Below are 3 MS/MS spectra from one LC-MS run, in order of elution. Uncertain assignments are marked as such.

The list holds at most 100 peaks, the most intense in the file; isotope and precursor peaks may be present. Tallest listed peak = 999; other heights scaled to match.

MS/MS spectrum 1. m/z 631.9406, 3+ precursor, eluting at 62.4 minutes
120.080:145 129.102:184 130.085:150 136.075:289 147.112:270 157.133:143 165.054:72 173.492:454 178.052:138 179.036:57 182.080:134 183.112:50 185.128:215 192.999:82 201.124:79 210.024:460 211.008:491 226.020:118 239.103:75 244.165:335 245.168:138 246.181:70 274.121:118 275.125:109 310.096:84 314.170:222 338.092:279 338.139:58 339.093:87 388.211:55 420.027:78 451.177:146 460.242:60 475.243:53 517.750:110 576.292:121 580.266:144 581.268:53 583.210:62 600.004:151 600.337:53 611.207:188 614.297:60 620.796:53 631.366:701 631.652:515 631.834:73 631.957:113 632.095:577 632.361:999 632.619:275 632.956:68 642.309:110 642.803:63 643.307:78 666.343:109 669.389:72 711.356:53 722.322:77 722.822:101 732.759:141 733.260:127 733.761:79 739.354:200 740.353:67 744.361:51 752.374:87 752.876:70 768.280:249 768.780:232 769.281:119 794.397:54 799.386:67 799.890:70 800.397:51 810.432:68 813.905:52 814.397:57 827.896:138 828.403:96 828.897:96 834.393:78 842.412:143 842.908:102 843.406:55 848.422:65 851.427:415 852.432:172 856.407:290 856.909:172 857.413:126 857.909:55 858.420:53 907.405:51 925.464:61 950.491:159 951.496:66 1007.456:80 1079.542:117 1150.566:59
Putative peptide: C(pyrocam)GHLC(cam)PESC(cam)HDQALVK 70%
Peak annotations: {"129.102": "y1-18", "130.085": "y1-17", "147.112": "y1", "246.181": "y2", "310.096": "a3", "338.092": "b3", "339.093": "b3 iso1", "451.177": "b4", "583.210": "a5", "611.207": "b5", "642.309": "y11(2+)", "722.322": "y12(2+)", "722.822": "y12(2+) iso1", "732.759": "b12(2+)", "733.260": "b12(2+) iso1", "733.761": "b12(2+) iso2", "768.280": "b13(2+)", "768.780": "b13(2+) iso1", "769.281": "b13(2+) iso2"}

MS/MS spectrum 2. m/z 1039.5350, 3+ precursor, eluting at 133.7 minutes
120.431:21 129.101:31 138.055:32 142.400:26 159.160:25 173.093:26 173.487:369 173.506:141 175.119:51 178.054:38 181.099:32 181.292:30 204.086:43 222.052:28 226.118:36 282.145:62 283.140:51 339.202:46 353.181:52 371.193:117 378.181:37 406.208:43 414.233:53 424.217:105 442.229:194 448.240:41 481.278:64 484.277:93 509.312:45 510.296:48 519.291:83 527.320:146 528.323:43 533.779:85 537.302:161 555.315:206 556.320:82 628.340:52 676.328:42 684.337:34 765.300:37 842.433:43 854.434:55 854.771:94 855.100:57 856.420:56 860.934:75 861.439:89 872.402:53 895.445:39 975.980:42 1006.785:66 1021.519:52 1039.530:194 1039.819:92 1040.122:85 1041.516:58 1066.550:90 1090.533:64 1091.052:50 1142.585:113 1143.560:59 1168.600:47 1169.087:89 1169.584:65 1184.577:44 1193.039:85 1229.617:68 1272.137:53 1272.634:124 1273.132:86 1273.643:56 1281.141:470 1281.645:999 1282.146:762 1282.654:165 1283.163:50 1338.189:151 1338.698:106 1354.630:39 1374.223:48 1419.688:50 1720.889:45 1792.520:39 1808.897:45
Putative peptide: APTTALPQGVVMAASPGSLHSPQQLAEEATR via the M+1 peak 90%
Elemental formula: C133H219N39O45S
Peak annotations: {"175.119": "y1", "283.140": "internal-PQG", "339.202": "internal-LPQ", "353.181": "b4-18", "371.193": "b4", "414.233": "a5", "424.217": "b5-18", "442.229": "b5", "481.278": "internal-PQGVV", "484.277": "internal-PTTAL", "527.320": "a6", "528.323": "a6 iso1", "537.302": "b6-18", "555.315": "b6", "556.320": "b6 iso1", "676.328": "y6", "860.934": "y16(2+)", "861.439": "y16(2+) iso1", "895.445": "y17-18(2+)", "1090.533": "y21(2+)", "1091.052": "b23-18(2+)", "1142.585": "y10", "1168.600": "y23(2+)", "1229.617": "y11", "1272.137": "y25-18(2+)", "1272.634": "y25-17(2+)", "1273.132": "y25-17(2+) iso1", "1273.643": "y25-17(2+) iso2", "1281.141": "y25(2+)", "1281.645": "y25(2+) iso1", "1282.146": "y25(2+) iso2", "1282.654": "y25(2+) iso3", "1720.889": "y16"}

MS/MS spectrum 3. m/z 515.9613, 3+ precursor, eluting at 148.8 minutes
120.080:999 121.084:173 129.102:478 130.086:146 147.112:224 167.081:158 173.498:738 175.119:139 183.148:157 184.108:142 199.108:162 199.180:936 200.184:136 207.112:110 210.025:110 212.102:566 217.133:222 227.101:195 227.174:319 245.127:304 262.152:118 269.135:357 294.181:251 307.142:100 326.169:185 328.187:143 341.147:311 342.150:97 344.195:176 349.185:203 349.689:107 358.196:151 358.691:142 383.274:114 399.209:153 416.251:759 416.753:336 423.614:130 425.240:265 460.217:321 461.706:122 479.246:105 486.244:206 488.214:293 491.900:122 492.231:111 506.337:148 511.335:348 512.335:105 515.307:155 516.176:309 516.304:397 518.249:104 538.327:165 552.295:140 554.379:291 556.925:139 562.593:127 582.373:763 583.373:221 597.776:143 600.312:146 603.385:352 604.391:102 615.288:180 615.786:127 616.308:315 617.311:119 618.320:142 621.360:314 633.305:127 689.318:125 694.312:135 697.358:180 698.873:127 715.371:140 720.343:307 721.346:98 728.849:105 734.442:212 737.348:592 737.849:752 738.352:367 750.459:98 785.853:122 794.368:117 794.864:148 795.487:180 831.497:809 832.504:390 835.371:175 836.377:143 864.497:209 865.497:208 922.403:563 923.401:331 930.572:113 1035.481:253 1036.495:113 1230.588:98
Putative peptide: PENFKVPLDVIFK 99%
Elemental formula: C75H116N16O19
Peak annotations: {"120.080": "imm(F)", "121.084": "imm(F) iso1", "129.102": "y1-18", "130.086": "y1-17", "147.112": "y1", "199.108": "a2", "227.101": "b2", "294.181": "y2", "326.169": "internal-PLD", "328.187": "internal-LDV", "341.147": "b3", "342.150": "b3 iso1", "349.185": "b6-18(2+)", "349.689": "b6-18(2+) iso1", "358.196": "b6(2+)", "416.251": "y7(2+)", "416.753": "y7(2+) iso1", "425.240": "internal-VPLD", "460.217": "a4", "488.214": "b4", "506.337": "y4", "538.327": "internal-PLDVI", "616.308": "b5", "617.311": "b5 iso1", "621.360": "y5", "697.358": "b6-18", "715.371": "b6", "734.442": "y6", "831.497": "y7", "832.504": "y7 iso1", "930.572": "y8"}

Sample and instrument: Organism of origin: Mus musculus. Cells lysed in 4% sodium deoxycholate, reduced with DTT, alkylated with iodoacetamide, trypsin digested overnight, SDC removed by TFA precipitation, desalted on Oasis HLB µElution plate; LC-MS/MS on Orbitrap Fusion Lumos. The proteins were cleaved with trypsin. Which instrument and fragmentation? Orbitrap Fusion Lumos and HCD.